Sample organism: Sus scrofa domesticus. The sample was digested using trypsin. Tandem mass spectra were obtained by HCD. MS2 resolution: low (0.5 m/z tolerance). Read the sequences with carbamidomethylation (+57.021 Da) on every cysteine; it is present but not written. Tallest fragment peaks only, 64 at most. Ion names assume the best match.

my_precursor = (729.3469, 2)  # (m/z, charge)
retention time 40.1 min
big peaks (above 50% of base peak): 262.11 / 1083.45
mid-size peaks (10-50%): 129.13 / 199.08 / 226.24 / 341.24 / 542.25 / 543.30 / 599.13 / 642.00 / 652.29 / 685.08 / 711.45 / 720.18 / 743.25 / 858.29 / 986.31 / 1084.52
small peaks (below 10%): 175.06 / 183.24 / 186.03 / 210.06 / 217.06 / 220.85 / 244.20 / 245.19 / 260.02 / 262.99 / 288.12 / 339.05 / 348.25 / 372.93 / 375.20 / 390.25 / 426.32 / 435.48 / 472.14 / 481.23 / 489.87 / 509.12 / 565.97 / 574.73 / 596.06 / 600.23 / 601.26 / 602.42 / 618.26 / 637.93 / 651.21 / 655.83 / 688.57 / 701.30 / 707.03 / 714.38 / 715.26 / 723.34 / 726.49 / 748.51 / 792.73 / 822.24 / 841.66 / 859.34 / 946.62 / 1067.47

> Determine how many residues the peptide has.
Residues: 12.

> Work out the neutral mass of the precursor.
1456.679 Da, the result of (m/z minus 1.00728) times 2.

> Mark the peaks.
{"y1": 175.06, "y4": 509.12, "y5": 596.06, "y6": 743.25, "y7": 858.29, "y8": 986.31, "y9": 1083.45, "y9^2": 542.25, "y11^2": 655.83, "b3": 375.20, "b4": 472.14, "b6": 715.26, "y2-H2O or b2-H2O": 244.20, "y2 or b2": 262.11, "parent-H2O^2": 720.18, "y7 isotope": 859.34, "y9 isotope": 1084.52}

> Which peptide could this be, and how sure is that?
#1 FNLPKDFSSCSR (prob. 99%)

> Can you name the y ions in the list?
y1, y4, y5, y6, y7, y8, y9 and y11.

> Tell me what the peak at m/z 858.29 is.
Assignment for m/z 858.29: y7, i.e. the last 7 residues (DFSSCSR), charge 1+.